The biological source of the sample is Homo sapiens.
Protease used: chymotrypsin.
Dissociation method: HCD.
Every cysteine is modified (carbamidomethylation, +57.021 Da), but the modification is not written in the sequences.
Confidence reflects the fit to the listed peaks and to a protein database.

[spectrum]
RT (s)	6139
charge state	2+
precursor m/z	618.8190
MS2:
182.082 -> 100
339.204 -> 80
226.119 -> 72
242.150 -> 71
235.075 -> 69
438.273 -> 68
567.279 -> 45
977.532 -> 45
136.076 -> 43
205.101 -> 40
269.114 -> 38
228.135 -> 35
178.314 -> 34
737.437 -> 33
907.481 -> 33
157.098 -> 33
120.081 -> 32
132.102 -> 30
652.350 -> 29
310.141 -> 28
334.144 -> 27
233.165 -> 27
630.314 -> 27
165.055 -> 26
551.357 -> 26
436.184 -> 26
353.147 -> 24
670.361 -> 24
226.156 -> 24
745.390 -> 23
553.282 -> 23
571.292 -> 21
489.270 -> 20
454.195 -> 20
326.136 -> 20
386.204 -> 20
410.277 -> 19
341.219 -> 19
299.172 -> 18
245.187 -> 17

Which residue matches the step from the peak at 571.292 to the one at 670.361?
The gap amounts to 99.069; the matching residue is valine (V) at residue mass 99.068.

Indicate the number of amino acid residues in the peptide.
It contains 11 residues.

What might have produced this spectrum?
TMPQLVLQGSY
Match confidence: 99%
Runners-up: nothing close

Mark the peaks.
182.082 -> y(1); 269.114 -> y(2); 326.136 -> y(3); 454.195 -> y(4); 567.279 -> y(5); 571.292 -> b(5); 670.361 -> b(6); 436.184 -> y(4)-H2O; 553.282 -> b(5)-H2O; 652.350 -> b(6)-H2O; 205.101 -> a(2); 299.172 -> LQG internal; 339.204 -> PQL internal; 341.219 -> QLV internal; 386.204 -> LQGS internal; 438.273 -> PQLV internal; 551.357 -> PQLVL internal; 136.076 -> immonium Y